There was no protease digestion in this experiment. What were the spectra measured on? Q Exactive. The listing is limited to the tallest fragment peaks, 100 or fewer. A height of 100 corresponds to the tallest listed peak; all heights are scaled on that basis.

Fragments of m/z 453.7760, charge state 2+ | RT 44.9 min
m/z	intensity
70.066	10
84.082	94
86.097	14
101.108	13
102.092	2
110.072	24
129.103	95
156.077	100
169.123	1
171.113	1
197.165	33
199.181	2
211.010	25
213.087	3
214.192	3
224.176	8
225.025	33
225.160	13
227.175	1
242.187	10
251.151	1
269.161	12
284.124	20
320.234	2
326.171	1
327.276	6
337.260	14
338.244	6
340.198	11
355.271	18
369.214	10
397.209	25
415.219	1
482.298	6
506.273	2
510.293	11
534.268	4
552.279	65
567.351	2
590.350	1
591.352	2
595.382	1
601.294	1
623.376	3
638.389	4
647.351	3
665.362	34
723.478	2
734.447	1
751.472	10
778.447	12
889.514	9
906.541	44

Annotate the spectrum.
y1+ +H 156.077 | y2+ +L 269.161 | y3+ +A 340.198 | y5+ +PD 552.279 | y6+ +L 665.362 | y7+ +L 778.447 | b2+ +KL 242.187 | b3+ +L 355.271 | b5+ +PD 567.351 | b6+ +A 638.389 | b7+ +L 751.472 | y2-H2O+ 251.151 | y5-H2O+ 534.268 | y6-H2O+ 647.351 | b2-H2O+ 224.176 | b2-NH3+ 225.160 | b3-H2O+ 337.260 | b3-NH3+ 338.244 | b7-NH3+ 734.447 | a1+ 101.108 | a2+ 214.192 | a3+ 327.276 | a7+ 723.478 | parent+ 906.541 | internal-LL-CO 199.181 | internal-PD 213.087 | internal-LL 227.175 | internal-PDA 284.124 | internal-LPD 326.171 | internal-LPDA 397.209 | Imm-P 70.066 | Imm-K-NH3 84.082 | Imm-L/I 86.097 | Imm-H 110.072

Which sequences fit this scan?
KLLPDALH
How sure: 0.99